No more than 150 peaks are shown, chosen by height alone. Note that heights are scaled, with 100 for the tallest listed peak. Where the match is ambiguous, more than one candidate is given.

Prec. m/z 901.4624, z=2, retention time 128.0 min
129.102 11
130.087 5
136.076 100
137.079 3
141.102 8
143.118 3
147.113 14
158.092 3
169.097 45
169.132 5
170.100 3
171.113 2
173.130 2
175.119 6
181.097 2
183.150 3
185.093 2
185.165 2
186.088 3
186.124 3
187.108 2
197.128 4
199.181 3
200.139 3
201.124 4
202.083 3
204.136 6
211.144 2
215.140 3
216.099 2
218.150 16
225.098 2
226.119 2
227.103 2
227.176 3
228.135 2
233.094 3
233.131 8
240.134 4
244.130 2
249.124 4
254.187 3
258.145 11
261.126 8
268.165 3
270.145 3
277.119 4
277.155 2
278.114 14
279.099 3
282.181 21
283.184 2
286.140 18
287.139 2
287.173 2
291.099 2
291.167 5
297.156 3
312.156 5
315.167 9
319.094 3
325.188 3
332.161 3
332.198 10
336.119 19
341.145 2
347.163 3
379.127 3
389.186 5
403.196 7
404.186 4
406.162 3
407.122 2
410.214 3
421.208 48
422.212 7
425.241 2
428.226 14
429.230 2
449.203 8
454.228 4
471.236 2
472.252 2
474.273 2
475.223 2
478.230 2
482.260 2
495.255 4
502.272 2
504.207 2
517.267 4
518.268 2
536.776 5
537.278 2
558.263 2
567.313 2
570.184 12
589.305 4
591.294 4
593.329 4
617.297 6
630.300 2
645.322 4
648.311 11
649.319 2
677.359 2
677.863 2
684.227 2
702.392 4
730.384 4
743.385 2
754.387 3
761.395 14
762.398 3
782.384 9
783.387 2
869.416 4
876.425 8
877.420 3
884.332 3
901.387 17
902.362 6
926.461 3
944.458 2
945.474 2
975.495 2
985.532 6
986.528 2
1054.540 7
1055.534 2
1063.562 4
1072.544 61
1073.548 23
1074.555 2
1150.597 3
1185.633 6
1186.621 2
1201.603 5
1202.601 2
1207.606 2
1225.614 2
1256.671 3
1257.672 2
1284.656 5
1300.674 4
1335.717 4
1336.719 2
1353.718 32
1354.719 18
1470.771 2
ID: YN(deam)GIPAIPVDIGYHSGK
Conf.: 0.80
Marked peaks: 129.10 y1-H2O, 130.09 y1-NH3, 136.08 imm Y, 137.08 imm Y+i, 141.10 internal PA-CO, 143.12 internal GI-CO, 147.11 y1, 169.10 internal PA, 169.13 internal PV-CO, 170.10 internal PA+i, 171.11 internal GI, 183.15 internal IP-CO, 186.12 y2-H2O, 187.11 y2-NH3, 197.13 internal PV, 204.14 y2, 211.14 internal IP, 225.10 internal HS, 268.17 internal GIP, 279.10 b2, 282.18 internal IPA, 283.18 internal IPA+i, 286.14 internal N(deam)GI, 291.17 y3, 312.16 internal PVD, 319.09 b3-NH3, 336.12 b3, 410.21 y4-H2O, 421.21 a4, 422.21 a4+i, 425.24 internal IPVD, 428.23 y4, 429.23 y4+i, 449.20 b4, 471.24 internal IGYH, 482.26 internal PVDIG, 536.78 y10²⁺, 537.28 y10²⁺+i, 591.29 y5, 593.33 internal PAIPVD, 617.30 b6, 630.30 y6-H2O, 645.32 internal PVDIGY, 648.31 y6, 649.32 y6+i, 677.36 y13²⁺, 677.86 y13²⁺+i, 730.38 b7, 743.39 y7-H2O, 761.40 y7, 762.40 y7+i, 876.43 y8, 975.50 y9, 1054.54 y10-H2O, 1055.53 y10-H2O+i, 1072.54 y10, 1073.55 y10+i, 1074.56 y10+2i, 1185.63 y11, 1256.67 y12, 1257.67 y12+i, 1335.72 y13-H2O, 1336.72 y13-H2O+i, 1353.72 y13, 1354.72 y13+i

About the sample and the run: The study covers Caenorhabditis elegans and Homo sapiens. Enzyme used for proteolysis: trypsin. The instrument was Q Exactive HF, and the fragmentation method was HCD.